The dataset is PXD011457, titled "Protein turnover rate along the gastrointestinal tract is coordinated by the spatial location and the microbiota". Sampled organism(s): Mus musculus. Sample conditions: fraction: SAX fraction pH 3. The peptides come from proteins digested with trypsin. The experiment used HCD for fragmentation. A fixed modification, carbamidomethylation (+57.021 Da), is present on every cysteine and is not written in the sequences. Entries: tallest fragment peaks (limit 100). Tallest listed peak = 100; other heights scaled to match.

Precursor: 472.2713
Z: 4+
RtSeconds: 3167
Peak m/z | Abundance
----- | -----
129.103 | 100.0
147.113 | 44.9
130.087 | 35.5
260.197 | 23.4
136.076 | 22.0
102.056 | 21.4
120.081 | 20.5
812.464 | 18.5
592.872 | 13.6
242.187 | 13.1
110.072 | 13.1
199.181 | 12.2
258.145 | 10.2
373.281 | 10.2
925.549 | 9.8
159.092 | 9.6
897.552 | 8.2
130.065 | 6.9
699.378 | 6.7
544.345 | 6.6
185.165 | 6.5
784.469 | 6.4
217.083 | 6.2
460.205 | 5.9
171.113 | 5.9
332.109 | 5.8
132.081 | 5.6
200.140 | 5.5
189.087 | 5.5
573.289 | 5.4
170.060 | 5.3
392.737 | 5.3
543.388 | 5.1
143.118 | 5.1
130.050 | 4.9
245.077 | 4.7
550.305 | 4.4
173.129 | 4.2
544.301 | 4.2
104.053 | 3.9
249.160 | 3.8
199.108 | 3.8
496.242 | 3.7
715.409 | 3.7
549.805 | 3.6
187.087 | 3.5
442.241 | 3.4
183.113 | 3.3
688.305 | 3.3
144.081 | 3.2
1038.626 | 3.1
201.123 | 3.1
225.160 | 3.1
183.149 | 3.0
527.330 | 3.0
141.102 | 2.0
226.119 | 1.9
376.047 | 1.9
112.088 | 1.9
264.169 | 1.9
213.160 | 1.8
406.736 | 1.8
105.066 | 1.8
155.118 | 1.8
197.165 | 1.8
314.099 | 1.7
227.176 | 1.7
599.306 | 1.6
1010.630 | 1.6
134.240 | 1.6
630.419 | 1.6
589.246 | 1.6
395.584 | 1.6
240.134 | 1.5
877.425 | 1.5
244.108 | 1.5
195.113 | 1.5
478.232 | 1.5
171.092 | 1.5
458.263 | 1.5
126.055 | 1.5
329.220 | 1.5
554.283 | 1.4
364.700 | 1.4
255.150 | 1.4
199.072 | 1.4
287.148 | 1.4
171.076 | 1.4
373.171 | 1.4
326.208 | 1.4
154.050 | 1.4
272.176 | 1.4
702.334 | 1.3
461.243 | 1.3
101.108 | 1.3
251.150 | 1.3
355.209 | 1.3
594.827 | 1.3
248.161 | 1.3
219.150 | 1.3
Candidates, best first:
* LKSEDEPTRSLSGLILK: confident
PTMs: none
Elemental formula: C82H144N22O28
Calculated monoisotopic mass: 1885.0520 Da
Matched intensity: 51%
Order not shown by the fragments: L1-K2, T8-L11, G13-L14
Peak labels: 101.108 imm(K); 102.056 imm(E); 112.088 imm(R-NH3); 129.103 y1-H2O; 130.087 y1-NH3; 147.113 y1; 225.160 b2-NH3; 240.134 internal LSG-H2O; 242.187 b2; 258.145 internal LSG; 260.197 y2; 287.148 b5^2; 314.099 internal SED-H2O; 329.220 b3; 332.109 internal SED; 355.209 internal PTR; 373.281 y3; 395.584 y11^3; 442.241 internal PTRS; 458.263 b4; 460.205 internal KSED; 543.388 y5; 544.345 y10^2; 573.289 b5; 592.872 y11^2; 630.419 y6; 702.334 b6